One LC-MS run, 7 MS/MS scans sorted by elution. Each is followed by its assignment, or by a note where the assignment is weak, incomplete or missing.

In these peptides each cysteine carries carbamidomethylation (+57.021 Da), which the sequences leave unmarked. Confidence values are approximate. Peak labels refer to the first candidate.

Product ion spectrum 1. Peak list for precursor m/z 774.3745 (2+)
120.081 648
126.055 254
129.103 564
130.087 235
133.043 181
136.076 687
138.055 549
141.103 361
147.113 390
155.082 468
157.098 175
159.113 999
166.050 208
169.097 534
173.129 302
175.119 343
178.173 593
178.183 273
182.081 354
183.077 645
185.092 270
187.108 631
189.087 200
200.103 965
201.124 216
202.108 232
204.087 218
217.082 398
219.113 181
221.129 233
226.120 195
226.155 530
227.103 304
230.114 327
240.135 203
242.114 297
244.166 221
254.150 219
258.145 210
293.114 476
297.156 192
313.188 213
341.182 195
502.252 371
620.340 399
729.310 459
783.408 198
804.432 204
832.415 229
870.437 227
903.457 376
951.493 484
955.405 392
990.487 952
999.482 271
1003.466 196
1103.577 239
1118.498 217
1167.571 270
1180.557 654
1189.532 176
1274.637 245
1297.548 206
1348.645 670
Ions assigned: 182.081 y1 +Y, 729.310 y6, 955.405 y8 +PE, 1180.557 y10 +PK, 1348.645 y12 +PA, 200.103 b2 +AQ, 297.156 b3 +P, 293.114 y2-H2O, 183.077 b2-NH3, 620.340 PAPKPE internal, 120.081 Imm-F, 136.076 Imm-Y
Leading candidate: AQPAPKPEPSFSEY (probable)
Modified residues: none
Bond coverage: 6 of 13
Observed mass: 1546.734 Da
Termini: one end was not made by the enzyme

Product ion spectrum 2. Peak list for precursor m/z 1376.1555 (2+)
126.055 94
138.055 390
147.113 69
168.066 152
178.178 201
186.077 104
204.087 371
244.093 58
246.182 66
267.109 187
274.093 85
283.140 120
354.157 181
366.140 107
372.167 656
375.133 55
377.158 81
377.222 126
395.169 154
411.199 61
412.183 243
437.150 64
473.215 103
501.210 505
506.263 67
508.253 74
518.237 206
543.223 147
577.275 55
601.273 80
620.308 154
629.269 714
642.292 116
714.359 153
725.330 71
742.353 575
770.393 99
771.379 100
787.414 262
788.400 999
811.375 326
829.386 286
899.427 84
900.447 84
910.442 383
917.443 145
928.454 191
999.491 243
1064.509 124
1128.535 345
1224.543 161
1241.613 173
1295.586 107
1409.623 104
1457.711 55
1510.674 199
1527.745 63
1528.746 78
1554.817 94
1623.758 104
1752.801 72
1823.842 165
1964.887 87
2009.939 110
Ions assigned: 147.113 y1 +K, 246.182 y2 +V, 377.222 y3 +M, 506.263 y4 +Q[Deamidated], 620.308 y5 +N, 788.400 y7 +PA, 917.443 y8 +E, 1064.509 y9 +F, 1224.543 y10 +C, 1295.586 y11 +A, 1409.623 y12 +N, 1510.674 y13 +T, 1623.758 y14 +I, 1752.801 y15 +E, 1823.842 y16 +A, 2009.939 y18 +SV, 372.167 b3 +AYH, 501.210 b4 +E, 629.269 b5 +Q, 742.353 b6 +L, 829.386 b7 +S, 928.454 b8 +V, 999.491 b9 +A, 1128.535 b10 +E, 1241.613 b11 +I, 1527.745 b14 +TNA, 771.379 y7-NH3, 899.427 y8-H2O, 354.157 b3-H2O, 725.330 b6-NH3, 811.375 b7-H2O, 910.442 b8-H2O, 473.215 a4, 601.273 a5, 714.359 a6, 244.093 NQ[Deamidated] internal, 267.109 HE internal, 283.140 PAN internal, 375.133 NQ[Deamidated]M internal, 377.158 HEQ-H2O internal, 395.169 HEQ internal, 412.183 EPAN internal, 437.150 CFE internal, 508.253 HEQL internal, 543.223 PANQ[Deamidated]M internal, 642.292 PANQ[Deamidated]MV internal, 1528.746 b14+i
Leading candidate: AYHEQLSVAEITNACFEPANQ[Deamidated]MVK (probable)
Modified residues: deamidation on Q21
Bond coverage: 20 of 23
Observed mass: 2750.296 Da

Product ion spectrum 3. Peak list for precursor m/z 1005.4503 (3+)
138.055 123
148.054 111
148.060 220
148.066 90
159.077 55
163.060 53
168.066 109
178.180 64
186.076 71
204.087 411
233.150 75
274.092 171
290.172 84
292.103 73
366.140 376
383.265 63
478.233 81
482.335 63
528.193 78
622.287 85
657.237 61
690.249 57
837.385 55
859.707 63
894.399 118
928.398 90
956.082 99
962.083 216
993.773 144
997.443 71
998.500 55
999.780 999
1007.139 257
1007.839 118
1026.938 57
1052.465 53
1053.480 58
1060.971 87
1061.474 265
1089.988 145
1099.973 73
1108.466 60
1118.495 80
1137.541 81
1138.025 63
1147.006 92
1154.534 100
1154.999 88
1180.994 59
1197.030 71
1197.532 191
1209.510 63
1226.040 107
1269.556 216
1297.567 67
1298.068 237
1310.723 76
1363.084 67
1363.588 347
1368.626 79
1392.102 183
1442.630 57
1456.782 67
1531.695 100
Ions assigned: 233.150 y2 +TL, 290.172 y3 +G, 478.233 y5 +GM, 622.287 y7 +GS, 837.385 y10 +GGT, 894.399 y11 +G, 1060.971 b18²⁺, 1197.030 b22²⁺, 1297.567 b25²⁺ +GSG, 1363.084 b26²⁺ +M, 1052.465 b18-NH3²⁺, 999.780 prec-NH3³⁺, 1197.532 b22²⁺+i
Leading candidate: KESESCDCLQGFQLTHSLGGGTGSGMGTL (probable)
Modified residues: only the fixed ones
Bond coverage: 7 of 28
Observed mass: 3013.329 Da
Termini: one end was not made by the enzyme

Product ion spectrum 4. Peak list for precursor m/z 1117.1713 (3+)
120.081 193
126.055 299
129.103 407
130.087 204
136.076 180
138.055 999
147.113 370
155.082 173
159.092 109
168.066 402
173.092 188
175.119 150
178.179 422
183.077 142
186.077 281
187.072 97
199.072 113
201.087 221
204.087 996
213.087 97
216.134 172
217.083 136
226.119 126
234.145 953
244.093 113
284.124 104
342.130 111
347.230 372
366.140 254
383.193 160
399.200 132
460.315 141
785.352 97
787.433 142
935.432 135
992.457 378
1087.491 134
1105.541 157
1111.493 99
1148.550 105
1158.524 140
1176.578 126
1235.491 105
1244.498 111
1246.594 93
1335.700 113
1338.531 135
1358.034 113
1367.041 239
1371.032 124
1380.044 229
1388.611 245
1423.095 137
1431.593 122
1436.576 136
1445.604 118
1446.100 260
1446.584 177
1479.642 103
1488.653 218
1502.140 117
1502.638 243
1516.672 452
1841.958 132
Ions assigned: 147.113 y1 +K, 234.145 y2 +S, 347.230 y3 +I, 460.315 y4 +L, 1335.700 y15, 201.087 b2 +EA, 1244.498 b24²⁺, 1338.531 b26²⁺ +MG, 1445.604 b28²⁺ +TL, 1502.140 b29²⁺ +L, 129.103 y1-H2O, 130.087 y1-NH3, 216.134 y2-H2O, 183.077 b2-H2O, 1235.491 b24-H2O²⁺, 1380.044 b27-H2O²⁺, 173.092 a2, 1111.493 prec-NH3³⁺, 120.081 Imm-F, 1446.100 b28²⁺+i, 1502.638 b29²⁺+i
Leading candidate: EAESCDCLQGFQLTHSLGGGTGSGMGTLLISK with a calcium ion in place of two protons (+37.947 Da); the site is not settled (unlikely); else EAESCDCLQGFQLTHSLGGGTGSGMGTLLLSK with a calcium ion in place of two protons (+37.947 Da) (unlocalised) (unlikely)
The sequence fits with Ile and with Leu.
Observed mass: 3348.492 Da

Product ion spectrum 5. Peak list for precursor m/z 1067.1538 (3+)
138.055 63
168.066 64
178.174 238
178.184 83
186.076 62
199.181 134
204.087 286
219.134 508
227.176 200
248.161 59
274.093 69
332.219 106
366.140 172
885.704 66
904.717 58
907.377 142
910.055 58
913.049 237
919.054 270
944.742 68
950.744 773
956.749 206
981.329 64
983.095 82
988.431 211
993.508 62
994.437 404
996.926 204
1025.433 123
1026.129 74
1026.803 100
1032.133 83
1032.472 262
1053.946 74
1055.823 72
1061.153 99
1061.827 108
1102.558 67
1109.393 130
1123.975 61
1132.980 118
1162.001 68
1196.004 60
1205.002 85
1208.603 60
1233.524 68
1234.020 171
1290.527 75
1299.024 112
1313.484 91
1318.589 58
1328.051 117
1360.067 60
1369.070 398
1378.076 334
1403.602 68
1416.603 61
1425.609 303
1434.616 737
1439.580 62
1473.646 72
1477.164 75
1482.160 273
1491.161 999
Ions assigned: 219.134 y2 +IS, 332.219 y3 +L, 981.329 b8, 1109.393 b9 +Q, 1313.484 b11 +GF, 996.926 b17²⁺, 1025.433 b18²⁺ +G, 1053.946 b19²⁺ +G, 1132.980 b21²⁺ +GT, 1205.002 b23²⁺ +GS, 1233.524 b24²⁺ +G, 1378.076 b27²⁺ +MGT, 1434.616 b28²⁺ +L, 1491.161 b29²⁺ +L, 1123.975 b21-H2O²⁺, 1196.004 b23-H2O²⁺, 1290.527 b25-NH3²⁺, 1369.070 b27-H2O²⁺, 1425.609 b28-H2O²⁺, 1482.160 b29-H2O²⁺, 1061.153 prec-H2O³⁺, 199.181 LL-CO internal, 227.176 LL internal, 1234.020 b24²⁺+i
Leading candidate: ESESCDCLQGFQLTHSLGGGTGSGMGTLLIS (probable)
Modified residues: only the fixed ones
Bond coverage: 12 of 30
Observed mass: 3198.440 Da
Termini: one end was not made by the enzyme

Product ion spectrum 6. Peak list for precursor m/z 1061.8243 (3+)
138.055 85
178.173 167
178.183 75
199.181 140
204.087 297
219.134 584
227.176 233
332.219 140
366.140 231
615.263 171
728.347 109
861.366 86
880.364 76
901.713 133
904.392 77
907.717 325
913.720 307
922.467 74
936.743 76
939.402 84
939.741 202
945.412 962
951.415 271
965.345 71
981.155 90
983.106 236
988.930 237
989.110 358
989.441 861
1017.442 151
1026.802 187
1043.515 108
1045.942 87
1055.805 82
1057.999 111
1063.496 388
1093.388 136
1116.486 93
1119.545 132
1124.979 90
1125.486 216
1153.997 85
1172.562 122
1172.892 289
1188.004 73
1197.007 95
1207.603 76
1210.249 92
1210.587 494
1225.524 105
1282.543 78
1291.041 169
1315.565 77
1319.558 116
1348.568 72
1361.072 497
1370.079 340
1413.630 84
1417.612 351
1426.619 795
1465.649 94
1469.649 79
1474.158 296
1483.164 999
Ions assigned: 219.134 y2 +IS, 332.219 y3 +L, 1207.603 y14, 965.345 b8, 1093.388 b9 +Q, 988.930 b17²⁺, 1017.442 b18²⁺ +G, 1045.942 b19²⁺ +G, 1124.979 b21²⁺ +GT, 1197.007 b23²⁺ +GS, 1225.524 b24²⁺ +G, 1291.041 b25²⁺ +M, 1319.558 b26²⁺ +G, 1370.079 b27²⁺ +T, 1426.619 b28²⁺ +L, 1483.164 b29²⁺ +L, 880.364 b15-NH3²⁺, 1188.004 b23-H2O²⁺, 1361.072 b27-H2O²⁺, 1417.612 b28-H2O²⁺, 1474.158 b29-H2O²⁺, 199.181 LL-CO internal, 227.176 LL internal, 1125.486 b21²⁺+i
Leading candidate: EAESCDCLQGFQLTHSLGGGTGSGMGTLLIS (possible); else EAESCDCLQGFQLTHSLGGGTGSGMGTLLLS (possible)
The sequence fits with Ile and with Leu.
Observed mass: 3182.451 Da

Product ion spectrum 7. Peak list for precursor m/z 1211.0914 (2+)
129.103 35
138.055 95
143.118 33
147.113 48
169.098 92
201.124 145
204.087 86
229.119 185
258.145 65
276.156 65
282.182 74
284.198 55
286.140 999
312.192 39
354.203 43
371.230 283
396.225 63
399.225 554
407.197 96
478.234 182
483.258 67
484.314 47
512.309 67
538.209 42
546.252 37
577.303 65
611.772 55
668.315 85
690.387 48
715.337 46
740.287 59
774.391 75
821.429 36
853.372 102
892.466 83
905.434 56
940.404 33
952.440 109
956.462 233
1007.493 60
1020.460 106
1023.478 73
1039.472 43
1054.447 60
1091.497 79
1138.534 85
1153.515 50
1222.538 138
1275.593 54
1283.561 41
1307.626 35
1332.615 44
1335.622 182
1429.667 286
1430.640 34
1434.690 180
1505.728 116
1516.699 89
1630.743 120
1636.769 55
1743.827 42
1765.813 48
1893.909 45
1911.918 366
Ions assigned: nothing assigned
Leading candidate: none found
Observed mass: 2420.168 Da

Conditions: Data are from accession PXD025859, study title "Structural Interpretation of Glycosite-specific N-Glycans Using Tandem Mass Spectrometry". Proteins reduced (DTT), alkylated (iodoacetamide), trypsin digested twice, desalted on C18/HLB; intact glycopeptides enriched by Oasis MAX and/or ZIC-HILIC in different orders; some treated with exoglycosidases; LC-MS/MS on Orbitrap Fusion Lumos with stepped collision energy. Conditions of this sample: organism: Mus musculus; material: brain; treatment: hexosaminidase. Protein digestion was performed with trypsin. Acquisition details: instrument Orbitrap Fusion Lumos, fragmentation HCD.